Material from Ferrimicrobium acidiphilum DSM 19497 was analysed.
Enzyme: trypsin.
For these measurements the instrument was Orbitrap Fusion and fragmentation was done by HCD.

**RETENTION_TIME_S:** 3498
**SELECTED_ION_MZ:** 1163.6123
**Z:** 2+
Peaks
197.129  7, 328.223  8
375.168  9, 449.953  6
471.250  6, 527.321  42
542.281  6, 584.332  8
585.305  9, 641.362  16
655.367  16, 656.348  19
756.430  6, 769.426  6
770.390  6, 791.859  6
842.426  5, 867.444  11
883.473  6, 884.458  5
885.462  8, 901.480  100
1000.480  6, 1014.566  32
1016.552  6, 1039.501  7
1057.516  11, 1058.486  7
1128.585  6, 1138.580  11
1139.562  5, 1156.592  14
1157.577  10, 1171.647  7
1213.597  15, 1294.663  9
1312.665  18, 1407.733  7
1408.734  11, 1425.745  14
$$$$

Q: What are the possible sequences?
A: DLLELATEDGVGVIPYNPIAGGL
Chance of being right: 99%

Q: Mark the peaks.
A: 901.48 [y9] | 527.32 [y6] | 1014.57 [y10] | 1312.67 [b13] | 655.37 [b6] | 641.36 [y7] | 1213.60 [b12] | 1156.59 [b11] | 1425.75 [b14] | 1408.73 [b14-H2O 13C] | 1057.52 [b10] | 1138.58 [b11-H2O] | 867.44 [b8-H2O] | 375.17 [int. PYN] | 585.31 [int. PYNPI] | 1294.66 [b13-H2O] | 584.33 [b5] | 885.46 [b8] | 1039.50 [b10-H2O] | 1407.73 [b14-H2O] | 471.25 [b4] | 1000.48 [b9] | 1128.59 [a11] | 884.46 [y9-NH3]